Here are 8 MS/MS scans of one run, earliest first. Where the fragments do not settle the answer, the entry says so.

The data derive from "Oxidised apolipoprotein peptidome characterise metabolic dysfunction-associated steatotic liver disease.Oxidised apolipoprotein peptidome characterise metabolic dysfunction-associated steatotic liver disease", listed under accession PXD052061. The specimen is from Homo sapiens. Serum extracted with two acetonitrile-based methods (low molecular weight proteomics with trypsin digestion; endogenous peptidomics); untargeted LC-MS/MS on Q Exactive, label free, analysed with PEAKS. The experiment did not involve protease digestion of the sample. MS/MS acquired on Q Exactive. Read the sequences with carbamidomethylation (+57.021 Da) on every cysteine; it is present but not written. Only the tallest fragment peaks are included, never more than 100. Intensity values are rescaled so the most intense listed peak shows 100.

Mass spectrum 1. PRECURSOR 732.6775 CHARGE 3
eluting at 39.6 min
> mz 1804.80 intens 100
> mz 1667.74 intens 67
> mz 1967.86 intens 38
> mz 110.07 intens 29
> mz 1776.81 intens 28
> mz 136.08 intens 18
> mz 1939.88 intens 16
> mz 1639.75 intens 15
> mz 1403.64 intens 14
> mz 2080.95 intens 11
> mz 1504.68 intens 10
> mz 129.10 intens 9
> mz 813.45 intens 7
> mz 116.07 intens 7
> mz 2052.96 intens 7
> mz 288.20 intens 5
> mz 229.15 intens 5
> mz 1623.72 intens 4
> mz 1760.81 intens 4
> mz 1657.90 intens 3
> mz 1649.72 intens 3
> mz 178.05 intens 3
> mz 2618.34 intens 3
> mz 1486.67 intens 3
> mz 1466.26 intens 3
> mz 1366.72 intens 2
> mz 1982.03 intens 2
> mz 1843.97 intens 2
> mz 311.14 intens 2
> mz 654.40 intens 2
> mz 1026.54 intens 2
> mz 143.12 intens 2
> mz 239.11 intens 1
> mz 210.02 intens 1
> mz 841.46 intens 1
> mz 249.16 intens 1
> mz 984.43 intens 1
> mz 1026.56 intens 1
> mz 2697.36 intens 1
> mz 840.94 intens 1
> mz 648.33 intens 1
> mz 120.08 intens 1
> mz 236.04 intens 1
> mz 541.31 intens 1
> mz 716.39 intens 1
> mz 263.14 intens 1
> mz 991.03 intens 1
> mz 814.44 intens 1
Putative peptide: (pyro)-QDRFFTREPQDTYHYLP (0.90)
Modifications: cyclisation to pyroglutamate on the N-terminus; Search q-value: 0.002; Species: Homo sapiens; Observed mass: 2195.011 Da; Stretches of unproven order: Q1-D11
Assignments: imm(H) = 110.07, y1 = 116.07, imm(F) = 120.08, imm(Y) = 136.08, y2 = 229.15, b15++ = 984.43, b11 = 1403.64, b12-H2O = 1486.67, b12 = 1504.68, a13 = 1639.75, b13-H2O = 1649.72, b13 = 1667.74, a14 = 1776.81, b14 = 1804.80, a15 = 1939.88, b15 = 1967.86, a16 = 2052.96, b16 = 2080.95

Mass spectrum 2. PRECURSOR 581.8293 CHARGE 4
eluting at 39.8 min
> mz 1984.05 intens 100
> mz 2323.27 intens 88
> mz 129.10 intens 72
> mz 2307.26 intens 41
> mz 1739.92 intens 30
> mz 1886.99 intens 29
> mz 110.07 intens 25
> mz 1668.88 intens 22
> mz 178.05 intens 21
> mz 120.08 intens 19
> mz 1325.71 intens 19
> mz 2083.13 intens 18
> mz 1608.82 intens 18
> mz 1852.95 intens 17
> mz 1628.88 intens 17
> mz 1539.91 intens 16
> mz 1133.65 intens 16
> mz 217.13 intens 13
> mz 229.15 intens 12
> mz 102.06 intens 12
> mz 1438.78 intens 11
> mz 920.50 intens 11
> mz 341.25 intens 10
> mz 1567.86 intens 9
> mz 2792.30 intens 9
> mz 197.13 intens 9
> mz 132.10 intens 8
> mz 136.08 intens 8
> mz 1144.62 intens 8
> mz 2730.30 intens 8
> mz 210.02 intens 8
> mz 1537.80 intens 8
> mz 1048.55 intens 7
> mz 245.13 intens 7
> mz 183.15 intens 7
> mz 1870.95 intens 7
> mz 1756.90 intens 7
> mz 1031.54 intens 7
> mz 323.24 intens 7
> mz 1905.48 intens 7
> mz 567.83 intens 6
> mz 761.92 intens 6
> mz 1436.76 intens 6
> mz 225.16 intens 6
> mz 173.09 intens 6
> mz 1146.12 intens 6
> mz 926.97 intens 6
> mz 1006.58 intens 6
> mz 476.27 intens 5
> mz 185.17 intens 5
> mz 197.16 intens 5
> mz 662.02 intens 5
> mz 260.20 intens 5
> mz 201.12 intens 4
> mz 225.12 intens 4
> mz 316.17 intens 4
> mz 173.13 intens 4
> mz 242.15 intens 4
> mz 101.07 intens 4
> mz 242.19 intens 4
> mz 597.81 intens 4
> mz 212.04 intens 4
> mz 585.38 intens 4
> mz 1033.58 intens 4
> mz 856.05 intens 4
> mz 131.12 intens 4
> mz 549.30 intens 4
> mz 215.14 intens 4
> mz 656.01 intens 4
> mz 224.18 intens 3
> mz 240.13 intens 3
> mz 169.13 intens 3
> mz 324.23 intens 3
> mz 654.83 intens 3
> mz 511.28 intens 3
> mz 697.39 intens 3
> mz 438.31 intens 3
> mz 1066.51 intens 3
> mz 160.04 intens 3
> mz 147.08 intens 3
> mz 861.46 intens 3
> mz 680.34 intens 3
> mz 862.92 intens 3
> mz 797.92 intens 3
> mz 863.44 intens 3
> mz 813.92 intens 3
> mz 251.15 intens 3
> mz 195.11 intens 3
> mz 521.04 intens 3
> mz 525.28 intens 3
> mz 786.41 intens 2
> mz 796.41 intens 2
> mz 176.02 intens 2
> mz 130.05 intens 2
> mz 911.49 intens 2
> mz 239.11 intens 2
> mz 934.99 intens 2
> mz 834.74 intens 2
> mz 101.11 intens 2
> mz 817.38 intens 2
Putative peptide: KLVPFATELHERLAKDSEKL (0.99)
Modifications: none; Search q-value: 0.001; Species: Homo sapiens; Observed mass: 2323.288 Da; Stretches of unproven order: K1-L2, H10-D16, S17-E18
Assignments: a1 = 101.11, imm(E) = 102.06, imm(H) = 110.07, imm(F) = 120.08, y1 = 132.10, b2-H2O = 224.18, b2-NH3 = 225.16, b2 = 242.19, y2 = 260.20, internal PFA = 316.17, b3-H2O = 323.24, b3-NH3 = 324.23, b3 = 341.25, b4 = 438.31, y4 = 476.27, b5 = 585.38, y17+++ = 662.02, y15-H2O++ = 861.46, y16-H2O++ = 934.99, y11 = 1325.71, y12 = 1438.78, y13 = 1567.86, y14 = 1668.88, y15 = 1739.92, y16 = 1886.99, y17 = 1984.05, y18 = 2083.13

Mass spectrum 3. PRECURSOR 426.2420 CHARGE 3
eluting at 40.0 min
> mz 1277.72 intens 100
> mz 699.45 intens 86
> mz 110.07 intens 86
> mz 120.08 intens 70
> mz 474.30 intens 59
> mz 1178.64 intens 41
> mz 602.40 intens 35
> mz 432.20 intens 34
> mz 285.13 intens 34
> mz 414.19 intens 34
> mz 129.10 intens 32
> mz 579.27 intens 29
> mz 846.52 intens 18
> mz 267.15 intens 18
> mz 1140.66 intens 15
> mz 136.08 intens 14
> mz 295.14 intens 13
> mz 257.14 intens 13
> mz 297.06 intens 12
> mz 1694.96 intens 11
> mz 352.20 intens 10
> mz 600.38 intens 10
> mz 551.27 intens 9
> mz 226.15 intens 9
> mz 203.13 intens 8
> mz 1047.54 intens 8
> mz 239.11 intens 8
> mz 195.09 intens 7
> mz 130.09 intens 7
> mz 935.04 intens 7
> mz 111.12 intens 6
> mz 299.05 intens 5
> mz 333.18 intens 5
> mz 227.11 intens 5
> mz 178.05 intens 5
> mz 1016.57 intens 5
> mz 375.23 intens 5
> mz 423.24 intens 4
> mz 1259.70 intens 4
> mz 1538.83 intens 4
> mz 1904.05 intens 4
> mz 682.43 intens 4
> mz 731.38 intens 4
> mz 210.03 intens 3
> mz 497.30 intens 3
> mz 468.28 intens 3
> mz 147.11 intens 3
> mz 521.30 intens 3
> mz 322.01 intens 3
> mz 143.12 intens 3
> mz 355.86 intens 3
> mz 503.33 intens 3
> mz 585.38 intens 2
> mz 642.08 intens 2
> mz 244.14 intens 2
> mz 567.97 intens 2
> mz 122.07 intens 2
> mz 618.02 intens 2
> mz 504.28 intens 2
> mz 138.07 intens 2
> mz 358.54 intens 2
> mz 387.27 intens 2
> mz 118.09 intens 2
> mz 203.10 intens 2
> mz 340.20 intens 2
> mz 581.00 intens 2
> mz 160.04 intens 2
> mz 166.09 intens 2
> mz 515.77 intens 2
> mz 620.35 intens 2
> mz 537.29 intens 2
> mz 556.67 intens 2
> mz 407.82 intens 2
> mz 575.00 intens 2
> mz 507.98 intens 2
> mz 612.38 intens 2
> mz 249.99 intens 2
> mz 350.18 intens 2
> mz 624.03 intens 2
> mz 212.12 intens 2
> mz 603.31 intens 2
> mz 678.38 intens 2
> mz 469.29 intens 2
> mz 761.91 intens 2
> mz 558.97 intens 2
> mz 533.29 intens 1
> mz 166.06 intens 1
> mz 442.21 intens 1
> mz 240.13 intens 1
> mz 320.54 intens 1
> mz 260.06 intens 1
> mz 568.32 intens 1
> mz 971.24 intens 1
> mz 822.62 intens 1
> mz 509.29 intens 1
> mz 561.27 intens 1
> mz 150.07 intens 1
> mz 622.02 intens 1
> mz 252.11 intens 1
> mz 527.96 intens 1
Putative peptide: no reliable match
Observed mass: 1275.704 Da

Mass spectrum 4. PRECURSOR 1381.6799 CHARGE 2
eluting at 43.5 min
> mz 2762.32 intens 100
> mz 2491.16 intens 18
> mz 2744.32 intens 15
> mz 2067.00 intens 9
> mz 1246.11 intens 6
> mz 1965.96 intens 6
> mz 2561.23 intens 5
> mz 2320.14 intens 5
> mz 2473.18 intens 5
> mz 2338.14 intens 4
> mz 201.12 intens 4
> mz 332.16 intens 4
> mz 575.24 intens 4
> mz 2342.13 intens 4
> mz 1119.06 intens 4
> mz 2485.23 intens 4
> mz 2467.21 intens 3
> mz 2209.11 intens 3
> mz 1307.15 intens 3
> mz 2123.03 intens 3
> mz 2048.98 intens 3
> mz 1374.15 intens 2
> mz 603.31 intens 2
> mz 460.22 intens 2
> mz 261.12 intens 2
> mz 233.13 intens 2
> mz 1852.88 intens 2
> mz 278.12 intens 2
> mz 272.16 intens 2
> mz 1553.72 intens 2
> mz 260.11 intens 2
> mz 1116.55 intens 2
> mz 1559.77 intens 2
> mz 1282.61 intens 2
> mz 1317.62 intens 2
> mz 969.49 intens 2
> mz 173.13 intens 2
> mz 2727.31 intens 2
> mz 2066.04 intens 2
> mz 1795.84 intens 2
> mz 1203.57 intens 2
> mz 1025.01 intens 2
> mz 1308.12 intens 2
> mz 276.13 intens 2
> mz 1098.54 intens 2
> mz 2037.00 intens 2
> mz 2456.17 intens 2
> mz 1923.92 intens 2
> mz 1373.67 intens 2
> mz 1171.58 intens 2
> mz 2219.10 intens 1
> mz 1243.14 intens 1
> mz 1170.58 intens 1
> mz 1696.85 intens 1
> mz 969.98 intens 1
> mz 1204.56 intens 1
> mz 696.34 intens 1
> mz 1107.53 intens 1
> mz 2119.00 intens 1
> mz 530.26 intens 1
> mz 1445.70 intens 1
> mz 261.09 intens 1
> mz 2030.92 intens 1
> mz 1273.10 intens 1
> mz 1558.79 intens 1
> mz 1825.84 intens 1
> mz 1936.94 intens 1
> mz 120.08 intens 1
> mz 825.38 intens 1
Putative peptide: SLAPYAQDTQEKLNHQLEGLTFQM (0.99)
Modifications: none; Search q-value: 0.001; Species: Homo sapiens; Observed mass: 2761.345 Da; Stretches of unproven order: S1-L2, P4-A6, Q7-E11, K12-L13, Q16-L17, G19-L20
Assignments: imm(F) = 120.08, a2 = 173.13, b2 = 201.12, y2-H2O = 260.11, y2-NH3 = 261.09, b3 = 272.16, y2 = 278.12, internal APY = 332.16, internal PYAQ = 460.22, internal PYAQD = 575.24, b6 = 603.31, y6 = 696.34, y7 = 825.38, b17++ = 969.49, b18-H2O++ = 1025.01, y19-NH3++ = 1107.53, b20++ = 1119.06, y10 = 1203.57, b11 = 1204.56, b22++ = 1243.14, y21++ = 1246.11, y22-NH3++ = 1273.10, b23++ = 1307.15, y11 = 1317.62, b13 = 1445.70, y13 = 1558.79, b14 = 1559.77, b15 = 1696.85, b18-H2O = 2048.98, b18 = 2067.00, b20-H2O = 2219.10, b21-H2O = 2320.14, b21 = 2338.14, b22-H2O = 2467.21, y21-H2O = 2473.18, b22 = 2485.23, y21 = 2491.16, parent = 2762.32

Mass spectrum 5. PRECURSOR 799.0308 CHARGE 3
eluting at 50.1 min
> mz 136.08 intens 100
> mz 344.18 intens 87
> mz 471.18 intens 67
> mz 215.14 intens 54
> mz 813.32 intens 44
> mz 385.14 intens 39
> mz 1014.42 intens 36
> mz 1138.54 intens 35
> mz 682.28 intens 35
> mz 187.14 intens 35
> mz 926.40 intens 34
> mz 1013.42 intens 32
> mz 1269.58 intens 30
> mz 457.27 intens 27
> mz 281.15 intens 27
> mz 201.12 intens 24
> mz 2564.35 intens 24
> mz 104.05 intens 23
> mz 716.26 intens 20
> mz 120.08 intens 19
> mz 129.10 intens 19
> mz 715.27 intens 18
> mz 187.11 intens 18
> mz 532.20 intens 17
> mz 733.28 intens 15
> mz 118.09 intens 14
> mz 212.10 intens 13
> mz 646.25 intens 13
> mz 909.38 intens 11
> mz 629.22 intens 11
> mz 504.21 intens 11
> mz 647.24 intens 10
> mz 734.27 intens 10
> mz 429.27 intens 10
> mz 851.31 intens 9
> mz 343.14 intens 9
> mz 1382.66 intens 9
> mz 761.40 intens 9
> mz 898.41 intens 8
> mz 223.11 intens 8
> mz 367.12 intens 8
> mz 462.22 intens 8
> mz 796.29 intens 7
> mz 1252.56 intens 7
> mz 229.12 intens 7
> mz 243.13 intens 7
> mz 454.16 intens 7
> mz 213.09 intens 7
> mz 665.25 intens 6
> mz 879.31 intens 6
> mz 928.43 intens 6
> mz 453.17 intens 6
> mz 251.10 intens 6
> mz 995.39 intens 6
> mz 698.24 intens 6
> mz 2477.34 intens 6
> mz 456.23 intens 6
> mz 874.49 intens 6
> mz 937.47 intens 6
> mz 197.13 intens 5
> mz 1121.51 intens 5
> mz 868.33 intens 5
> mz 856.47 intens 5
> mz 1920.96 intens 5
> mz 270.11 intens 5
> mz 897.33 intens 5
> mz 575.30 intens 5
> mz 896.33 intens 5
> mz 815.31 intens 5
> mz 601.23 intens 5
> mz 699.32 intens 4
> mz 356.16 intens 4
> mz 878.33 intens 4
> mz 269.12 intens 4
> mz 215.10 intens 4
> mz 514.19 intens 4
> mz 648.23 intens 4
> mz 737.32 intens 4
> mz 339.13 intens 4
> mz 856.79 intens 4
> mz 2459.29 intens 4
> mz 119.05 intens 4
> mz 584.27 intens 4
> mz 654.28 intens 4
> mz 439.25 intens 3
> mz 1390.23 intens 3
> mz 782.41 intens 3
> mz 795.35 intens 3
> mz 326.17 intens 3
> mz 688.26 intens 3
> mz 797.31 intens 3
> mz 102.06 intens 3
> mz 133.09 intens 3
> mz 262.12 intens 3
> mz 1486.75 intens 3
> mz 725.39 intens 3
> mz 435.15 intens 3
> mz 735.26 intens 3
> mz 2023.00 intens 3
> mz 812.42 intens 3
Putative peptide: TLEIPGNSDPNMIPDGDFNSYV (0.90)
Modifications: none; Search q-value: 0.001; Observed mass: 2394.071 Da; Stretches of unproven order: T1-L2, P5-N7, D9-N11, P14-S20
Assignments: imm(E) = 102.06, imm(M) = 104.05, y1 = 118.09, imm(F) = 120.08, imm(Y) = 136.08, a2 = 187.14, b2-H2O = 197.13, internal PN = 212.10, internal DP = 213.09, b2 = 215.14, internal SY-CO = 223.11, internal LE = 243.13, internal SY = 251.10, internal FN = 262.12, internal PGN = 269.12, internal PDG = 270.11, y2 = 281.15, b3-H2O = 326.17, internal PNM = 343.14, b3 = 344.18, internal PGNS = 356.16, internal PDGD = 385.14, a4 = 429.27, internal DGDF = 435.15, b4-H2O = 439.25, internal PNMI = 456.23, b4 = 457.27, internal PGNSD = 471.18, internal PDGDF = 532.20, internal PDGDFN = 646.25, b7 = 725.39, b8 = 812.42, y9 = 1013.42, b11-NH3 = 1121.51, b11 = 1138.54, b12-NH3 = 1252.56, b12 = 1269.58, b13 = 1382.66

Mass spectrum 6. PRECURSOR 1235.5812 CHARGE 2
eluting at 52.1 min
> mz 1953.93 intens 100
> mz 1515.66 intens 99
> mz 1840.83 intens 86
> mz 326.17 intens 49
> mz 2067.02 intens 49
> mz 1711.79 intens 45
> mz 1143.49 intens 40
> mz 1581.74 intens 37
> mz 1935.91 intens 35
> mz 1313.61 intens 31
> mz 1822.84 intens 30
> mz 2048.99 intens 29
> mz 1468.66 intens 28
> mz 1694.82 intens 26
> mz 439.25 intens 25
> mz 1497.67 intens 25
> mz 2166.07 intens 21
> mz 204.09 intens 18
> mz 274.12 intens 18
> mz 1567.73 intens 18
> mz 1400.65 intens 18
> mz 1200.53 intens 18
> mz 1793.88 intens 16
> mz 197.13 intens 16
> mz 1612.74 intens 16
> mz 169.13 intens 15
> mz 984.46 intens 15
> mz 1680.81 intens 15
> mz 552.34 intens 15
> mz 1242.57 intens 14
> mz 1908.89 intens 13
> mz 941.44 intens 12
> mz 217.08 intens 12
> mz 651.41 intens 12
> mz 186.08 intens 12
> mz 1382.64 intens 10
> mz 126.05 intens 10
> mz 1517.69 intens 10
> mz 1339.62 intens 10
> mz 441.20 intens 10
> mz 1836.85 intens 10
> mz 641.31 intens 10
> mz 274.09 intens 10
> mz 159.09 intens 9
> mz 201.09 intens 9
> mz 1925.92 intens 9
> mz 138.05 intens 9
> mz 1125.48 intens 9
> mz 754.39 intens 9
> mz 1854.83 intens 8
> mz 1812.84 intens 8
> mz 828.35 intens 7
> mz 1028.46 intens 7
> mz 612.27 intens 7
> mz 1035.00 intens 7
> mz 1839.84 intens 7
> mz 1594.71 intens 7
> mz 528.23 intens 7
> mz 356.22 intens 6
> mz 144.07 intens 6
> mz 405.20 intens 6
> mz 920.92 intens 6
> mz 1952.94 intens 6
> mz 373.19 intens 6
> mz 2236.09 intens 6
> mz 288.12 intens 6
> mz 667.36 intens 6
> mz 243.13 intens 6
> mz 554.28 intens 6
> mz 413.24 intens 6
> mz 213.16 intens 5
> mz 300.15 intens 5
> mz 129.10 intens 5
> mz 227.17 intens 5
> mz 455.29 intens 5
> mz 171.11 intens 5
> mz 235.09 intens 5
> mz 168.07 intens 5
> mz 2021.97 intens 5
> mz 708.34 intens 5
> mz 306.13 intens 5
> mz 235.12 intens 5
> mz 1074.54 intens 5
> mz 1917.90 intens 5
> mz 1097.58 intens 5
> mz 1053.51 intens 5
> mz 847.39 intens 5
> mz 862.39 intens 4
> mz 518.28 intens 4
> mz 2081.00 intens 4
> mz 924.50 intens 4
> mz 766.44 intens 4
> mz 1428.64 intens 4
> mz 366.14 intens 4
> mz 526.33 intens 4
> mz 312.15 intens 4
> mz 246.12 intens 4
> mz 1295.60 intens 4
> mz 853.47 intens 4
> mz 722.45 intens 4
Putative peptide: unknown
Observed mass: 2469.148 Da

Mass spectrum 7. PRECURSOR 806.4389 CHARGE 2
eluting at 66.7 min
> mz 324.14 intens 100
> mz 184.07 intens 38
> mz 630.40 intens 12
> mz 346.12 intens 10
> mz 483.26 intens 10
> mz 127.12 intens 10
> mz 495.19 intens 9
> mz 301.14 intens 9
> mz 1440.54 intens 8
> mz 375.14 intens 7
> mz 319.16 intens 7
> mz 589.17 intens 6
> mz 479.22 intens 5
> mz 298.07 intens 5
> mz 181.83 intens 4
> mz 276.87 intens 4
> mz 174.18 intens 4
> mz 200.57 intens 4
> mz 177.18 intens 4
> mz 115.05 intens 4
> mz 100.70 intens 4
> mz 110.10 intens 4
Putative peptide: no reliable match
Observed mass: 1610.863 Da

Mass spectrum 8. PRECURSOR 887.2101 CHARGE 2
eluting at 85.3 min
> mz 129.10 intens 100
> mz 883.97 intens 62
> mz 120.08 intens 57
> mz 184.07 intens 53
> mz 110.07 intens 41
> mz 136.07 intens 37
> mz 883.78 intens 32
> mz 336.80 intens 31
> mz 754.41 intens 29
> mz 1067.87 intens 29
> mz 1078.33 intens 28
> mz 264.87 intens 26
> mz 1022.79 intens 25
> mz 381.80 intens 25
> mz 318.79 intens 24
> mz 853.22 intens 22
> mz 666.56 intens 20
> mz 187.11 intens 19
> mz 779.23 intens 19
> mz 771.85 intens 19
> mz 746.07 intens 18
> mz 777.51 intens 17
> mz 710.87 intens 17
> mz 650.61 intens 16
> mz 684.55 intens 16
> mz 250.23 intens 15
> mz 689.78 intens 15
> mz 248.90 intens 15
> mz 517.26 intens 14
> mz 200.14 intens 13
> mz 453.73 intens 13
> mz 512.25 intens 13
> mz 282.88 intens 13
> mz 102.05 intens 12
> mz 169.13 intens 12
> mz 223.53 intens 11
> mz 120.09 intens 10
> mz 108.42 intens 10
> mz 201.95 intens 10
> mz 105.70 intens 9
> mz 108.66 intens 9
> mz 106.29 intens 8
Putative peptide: none found
Observed mass: 1772.406 Da